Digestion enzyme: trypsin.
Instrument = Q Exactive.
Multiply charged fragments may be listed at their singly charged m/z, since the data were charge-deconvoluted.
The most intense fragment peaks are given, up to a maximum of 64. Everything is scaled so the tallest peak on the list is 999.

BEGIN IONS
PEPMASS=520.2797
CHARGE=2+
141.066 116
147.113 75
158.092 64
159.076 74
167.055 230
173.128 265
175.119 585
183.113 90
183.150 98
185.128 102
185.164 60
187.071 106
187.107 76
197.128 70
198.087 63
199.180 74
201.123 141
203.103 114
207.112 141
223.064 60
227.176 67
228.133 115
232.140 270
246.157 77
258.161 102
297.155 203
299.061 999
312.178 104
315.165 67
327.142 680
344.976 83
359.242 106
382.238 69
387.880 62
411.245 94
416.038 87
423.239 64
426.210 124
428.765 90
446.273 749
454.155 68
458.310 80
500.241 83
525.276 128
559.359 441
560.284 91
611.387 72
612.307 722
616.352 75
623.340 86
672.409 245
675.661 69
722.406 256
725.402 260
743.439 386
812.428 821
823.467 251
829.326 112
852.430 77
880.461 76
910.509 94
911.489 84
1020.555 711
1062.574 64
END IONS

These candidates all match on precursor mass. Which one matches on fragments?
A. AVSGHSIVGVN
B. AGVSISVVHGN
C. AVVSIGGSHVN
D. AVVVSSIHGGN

B, peptide AGVSISVVHGN. Count the b and y ions that match: 2 for A, 9 for B, 0 for C and 0 for D.

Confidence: 0.99
Labelled peaks:
- 812.428: y8+
- 612.307: y6+
- 327.142: y3+
- 725.402: y7+
- 297.155: b4-H2O+
- 525.276: y5+
- 426.210: y4+
- 228.133: b3+
- 911.489: y9+
- 315.165: b4+